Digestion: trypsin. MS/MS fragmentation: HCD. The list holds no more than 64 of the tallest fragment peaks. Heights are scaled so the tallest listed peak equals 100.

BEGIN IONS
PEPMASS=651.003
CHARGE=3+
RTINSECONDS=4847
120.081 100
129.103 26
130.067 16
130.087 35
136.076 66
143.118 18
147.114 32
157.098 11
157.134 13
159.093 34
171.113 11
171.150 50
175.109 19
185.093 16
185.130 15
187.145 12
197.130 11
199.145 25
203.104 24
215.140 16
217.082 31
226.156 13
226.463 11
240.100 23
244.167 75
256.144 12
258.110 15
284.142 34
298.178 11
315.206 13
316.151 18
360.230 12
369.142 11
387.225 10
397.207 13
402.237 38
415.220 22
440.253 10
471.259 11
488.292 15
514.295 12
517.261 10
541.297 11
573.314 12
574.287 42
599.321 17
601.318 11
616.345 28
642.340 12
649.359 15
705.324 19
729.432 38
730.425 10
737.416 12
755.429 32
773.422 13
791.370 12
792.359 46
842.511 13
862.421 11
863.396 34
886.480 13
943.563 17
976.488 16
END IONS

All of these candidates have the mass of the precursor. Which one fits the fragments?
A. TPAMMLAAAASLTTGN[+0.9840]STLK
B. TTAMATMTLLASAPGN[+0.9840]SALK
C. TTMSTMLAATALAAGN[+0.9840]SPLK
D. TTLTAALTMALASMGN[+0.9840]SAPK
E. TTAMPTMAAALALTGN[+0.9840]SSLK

Option D: TTLTAALTMALASMGN[+0.9840]SAPK. In terms of matched b and y ions, the counts are 1 for A, 2 for B, 2 for C, 11 for D and 2 for E.

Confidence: 0.99
What each peak is: 129.103 (y1-H2O), 130.087 (y1-NH3), 147.114 (y1), 175.109 (a2), 185.093 (b2-H2O), 203.104 (b2), 226.156 (y2-H2O), 244.167 (y2), 298.178 (b3-H2O), 315.206 (y3), 387.225 (internal TLTA), 402.237 (y4), 517.261 (y5), 541.297 (b6-H2O), 574.287 (y6), 705.324 (y7), 755.429 (b8-H2O), 792.359 (y8), 863.396 (y9), 886.480 (b9-H2O), 976.488 (y10)